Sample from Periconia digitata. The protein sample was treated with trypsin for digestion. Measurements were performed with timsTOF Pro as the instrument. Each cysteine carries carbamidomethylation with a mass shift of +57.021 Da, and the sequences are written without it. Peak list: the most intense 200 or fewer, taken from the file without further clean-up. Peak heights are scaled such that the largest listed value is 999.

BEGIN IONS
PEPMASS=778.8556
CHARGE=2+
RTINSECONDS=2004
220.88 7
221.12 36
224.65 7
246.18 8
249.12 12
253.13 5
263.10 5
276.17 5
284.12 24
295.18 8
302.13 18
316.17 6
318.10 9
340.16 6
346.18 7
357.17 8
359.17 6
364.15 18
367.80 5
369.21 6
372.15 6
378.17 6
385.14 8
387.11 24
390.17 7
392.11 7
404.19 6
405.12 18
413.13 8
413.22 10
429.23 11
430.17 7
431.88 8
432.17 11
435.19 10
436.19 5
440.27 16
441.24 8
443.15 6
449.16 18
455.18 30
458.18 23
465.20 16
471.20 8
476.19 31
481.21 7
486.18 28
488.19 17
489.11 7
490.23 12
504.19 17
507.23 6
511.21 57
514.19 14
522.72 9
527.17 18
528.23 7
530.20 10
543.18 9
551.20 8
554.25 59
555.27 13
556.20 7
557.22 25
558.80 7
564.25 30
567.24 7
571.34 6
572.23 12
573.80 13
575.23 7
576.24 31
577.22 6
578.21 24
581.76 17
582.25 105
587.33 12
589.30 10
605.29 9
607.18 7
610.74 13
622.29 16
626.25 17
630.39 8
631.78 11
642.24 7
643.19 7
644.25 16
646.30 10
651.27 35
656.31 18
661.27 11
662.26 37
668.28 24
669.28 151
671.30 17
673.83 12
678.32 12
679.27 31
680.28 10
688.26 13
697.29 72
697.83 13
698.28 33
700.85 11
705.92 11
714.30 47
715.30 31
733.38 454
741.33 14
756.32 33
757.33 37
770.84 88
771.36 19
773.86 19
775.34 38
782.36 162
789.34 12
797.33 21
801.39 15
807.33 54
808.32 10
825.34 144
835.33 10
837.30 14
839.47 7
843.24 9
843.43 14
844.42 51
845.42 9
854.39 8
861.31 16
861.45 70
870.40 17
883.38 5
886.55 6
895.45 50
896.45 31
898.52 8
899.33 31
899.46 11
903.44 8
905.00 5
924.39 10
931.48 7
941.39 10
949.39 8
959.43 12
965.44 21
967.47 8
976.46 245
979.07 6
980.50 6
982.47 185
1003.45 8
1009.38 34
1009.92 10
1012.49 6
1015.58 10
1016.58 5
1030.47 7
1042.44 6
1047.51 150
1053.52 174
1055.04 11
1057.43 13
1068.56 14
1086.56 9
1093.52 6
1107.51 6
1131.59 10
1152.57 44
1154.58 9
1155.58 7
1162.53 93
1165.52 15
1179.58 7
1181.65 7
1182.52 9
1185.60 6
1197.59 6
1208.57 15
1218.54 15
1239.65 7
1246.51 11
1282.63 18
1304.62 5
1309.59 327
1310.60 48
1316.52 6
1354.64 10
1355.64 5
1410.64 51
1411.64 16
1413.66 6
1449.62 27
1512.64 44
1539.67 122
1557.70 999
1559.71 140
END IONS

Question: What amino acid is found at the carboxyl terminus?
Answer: Histidine, H.

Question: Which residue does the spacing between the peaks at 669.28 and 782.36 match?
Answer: The two peaks differ by 113.08; this matches leucine or isoleucine (L/I), residue mass 113.08.

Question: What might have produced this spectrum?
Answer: SDDSVASLIDVDSPH
Conf.: very strong

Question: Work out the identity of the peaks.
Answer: 253.13: y2 | 340.16: y3 | 455.18: y4 | 554.25: y5 | 669.28: y6 | 782.36: y7 | 895.45: y8 | 982.47: y9 | 1053.52: y10 | 1152.57: y11 | 1354.64: y13 | 318.10: b3 | 405.12: b4 | 504.19: b5 | 575.23: b6 | 662.26: b7 | 775.34: b8 | 1003.45: b10 | 651.27: y6-H2O | 387.11: b4-H2O | 486.18: b5-H2O | 557.22: b6-H2O | 644.25: b7-H2O | 757.33: b8-H2O | 870.40: b9-H2O | 476.19: a5 | 284.12: internal-DSV-H2O | 302.13: internal-DSV | 429.23: internal-SLID | 896.45: y8 M+1 | 1355.64: y13 M+1

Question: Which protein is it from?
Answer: Mitochondrial outer membrane protein OM14 C-terminal domain-containing protein (PDIGIT_LOCUS7165, A0A9W4UDC6), residues 24 to 38.

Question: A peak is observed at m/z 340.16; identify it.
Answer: m/z 340.16, ion y3, the last 3 residues (SPH), charge 1+.